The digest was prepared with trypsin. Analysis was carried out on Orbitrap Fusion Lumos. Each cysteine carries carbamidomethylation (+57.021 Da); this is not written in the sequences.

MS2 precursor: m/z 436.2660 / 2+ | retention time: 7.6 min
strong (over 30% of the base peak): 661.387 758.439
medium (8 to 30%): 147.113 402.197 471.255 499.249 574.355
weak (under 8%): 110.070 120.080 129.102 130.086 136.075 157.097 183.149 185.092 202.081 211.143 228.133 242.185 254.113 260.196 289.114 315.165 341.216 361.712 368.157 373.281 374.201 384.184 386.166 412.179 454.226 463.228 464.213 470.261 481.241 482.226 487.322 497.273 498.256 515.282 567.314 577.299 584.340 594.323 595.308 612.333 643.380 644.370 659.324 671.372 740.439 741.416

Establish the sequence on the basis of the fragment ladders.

The precursor's neutral mass is 870.517 Da, given m/z 436.2660 and charge 2+.

From the C-terminus, the y series, with water plus one proton (19.018) as its origin:
y1 147.113: +128.095 = K
y2 260.196: +113.083 = L/I
y3 373.281: +113.085 = L/I
y4 487.322: +114.041 = N
y5 574.355: +87.033 = S
y6 661.387: +87.032 = S
y7 758.439: +97.052 = P
From the last y ion up to MH+: 113.09 = L/I

b ions read from the N-terminal end; the starting point is a proton (1.007):
b2 211.143: +210.136 = a gap that fits L/I + P (order open)
b 499.249: +288.106 = a gap that fits C(+57.02) + K, or C(+57.02) + Q (order open)
b 612.333: +113.084 = L/I
Gap between the last b ion and the whole peptide (MH+, less water): 241.18 = a gap that fits K + L/I (order open)

Peptide matched to the spectrum: LPSSNLLK, computed mass 870.517 Da. The masses do not tell L from I, so that choice is not read from the ladders.

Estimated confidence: 0.99
Peak identities:
ion	m/z
y1-H2O	129.10
y1-NH3	130.09
y1	147.11
int. PS-CO	157.10
a2	183.15
int. PS	185.09
int. SN	202.08
b2	211.14
int. NL	228.13
y2-H2O	242.19
y2	260.20
int. SSN	289.11
int. SNL	315.17
int. NLL	341.22
y3	373.28
int. PSSN	386.17
int. SSNL	402.20
a5	471.26
b5-H2O	481.24
b5-NH3	482.23
y4	487.32
b5	499.25
y5	574.36
a6	584.34
b6-H2O	594.32
b6-NH3	595.31
b6	612.33
y6-H2O	643.38
y6	661.39
y7-NH3	741.42
y7	758.44